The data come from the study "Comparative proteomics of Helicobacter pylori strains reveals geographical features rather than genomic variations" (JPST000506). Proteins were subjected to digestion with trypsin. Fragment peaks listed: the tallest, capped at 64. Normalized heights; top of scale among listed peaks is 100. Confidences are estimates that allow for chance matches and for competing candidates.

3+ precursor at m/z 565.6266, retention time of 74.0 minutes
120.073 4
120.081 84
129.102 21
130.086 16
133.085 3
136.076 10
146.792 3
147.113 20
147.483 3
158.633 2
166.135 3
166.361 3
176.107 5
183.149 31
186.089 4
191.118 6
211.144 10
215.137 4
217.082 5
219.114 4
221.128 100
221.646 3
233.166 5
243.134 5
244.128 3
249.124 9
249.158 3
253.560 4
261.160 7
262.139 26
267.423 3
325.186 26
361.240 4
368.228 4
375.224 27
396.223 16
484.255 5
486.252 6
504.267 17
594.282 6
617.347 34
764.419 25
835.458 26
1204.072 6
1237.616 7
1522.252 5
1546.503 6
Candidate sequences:
- TFPLNTGEAFLELDK [medium]
- TFPLNASEAFLELDK [very low]
The evidence is split between these peptides.
Assigned peaks (top candidate): 120.081 is imm. F, 129.102 is y1-H2O, 130.086 is y1-NH3, 147.113 is y1, 183.149 is internal PL-CO, 191.118 is internal AF-CO, 211.144 is internal PL, 215.137 is internal LE-CO, 219.114 is internal AF, 221.128 is a2, 233.166 is internal FL-CO, 243.134 is internal LE, 244.128 is y2-H2O, 249.124 is b2, 261.160 is internal FL, 262.139 is y2, 325.186 is internal PLN, 375.224 is y3, 486.252 is y4-H2O, 504.267 is y4, 617.347 is y5, 764.419 is y6, 835.458 is y7